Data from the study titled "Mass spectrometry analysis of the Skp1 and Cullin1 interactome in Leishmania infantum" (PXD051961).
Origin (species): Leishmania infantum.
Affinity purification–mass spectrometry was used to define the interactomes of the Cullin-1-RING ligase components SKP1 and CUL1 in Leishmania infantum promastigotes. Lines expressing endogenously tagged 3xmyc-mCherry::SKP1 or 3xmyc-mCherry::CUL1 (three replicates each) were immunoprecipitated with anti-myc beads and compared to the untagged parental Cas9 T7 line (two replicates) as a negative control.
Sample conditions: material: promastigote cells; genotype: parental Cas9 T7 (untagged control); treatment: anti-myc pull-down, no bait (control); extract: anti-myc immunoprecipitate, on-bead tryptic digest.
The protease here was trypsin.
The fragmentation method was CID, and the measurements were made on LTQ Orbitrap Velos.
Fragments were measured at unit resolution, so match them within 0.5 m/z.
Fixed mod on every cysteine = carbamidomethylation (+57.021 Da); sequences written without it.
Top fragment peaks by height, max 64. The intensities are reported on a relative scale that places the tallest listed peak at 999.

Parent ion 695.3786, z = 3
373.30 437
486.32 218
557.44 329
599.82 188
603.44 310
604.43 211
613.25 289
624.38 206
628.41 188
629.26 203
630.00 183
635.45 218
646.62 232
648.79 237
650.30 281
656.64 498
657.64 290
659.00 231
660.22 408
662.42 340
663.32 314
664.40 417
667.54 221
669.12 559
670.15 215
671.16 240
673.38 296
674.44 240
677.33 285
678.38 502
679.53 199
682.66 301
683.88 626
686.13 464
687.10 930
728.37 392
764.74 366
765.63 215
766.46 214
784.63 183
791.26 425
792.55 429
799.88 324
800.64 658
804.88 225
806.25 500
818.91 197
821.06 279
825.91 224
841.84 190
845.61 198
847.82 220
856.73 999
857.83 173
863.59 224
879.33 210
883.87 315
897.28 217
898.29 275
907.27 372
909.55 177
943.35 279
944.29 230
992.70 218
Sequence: VADSALLTCLAQVNAAITPR (confidence 0.90)
PTMs: only the fixed ones; Error: +2.1 ppm; Matched intensity: 17%; Bond coverage: 4 of 19; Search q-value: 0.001; From protein: Hypothetical_protein_-_conserved (LINF_300034300, A0A6L0XK53); Organism: Leishmania infantum; Order taken from the database: V1-A5, L6-N14, I17-T18, P19-R20
Identified fragments: 373.30 -> y(3) or b(4) | 486.32 -> y(4) | 557.44 -> y(5) or b(6) | 628.41 -> y(6) | 764.74 -> y(14)^2 or b(15)^2 | 799.88 -> b(16)^2 | 821.06 -> y(15)^2 | 856.73 -> y(16)^2 or b(17)^2 | 907.27 -> b(18)^2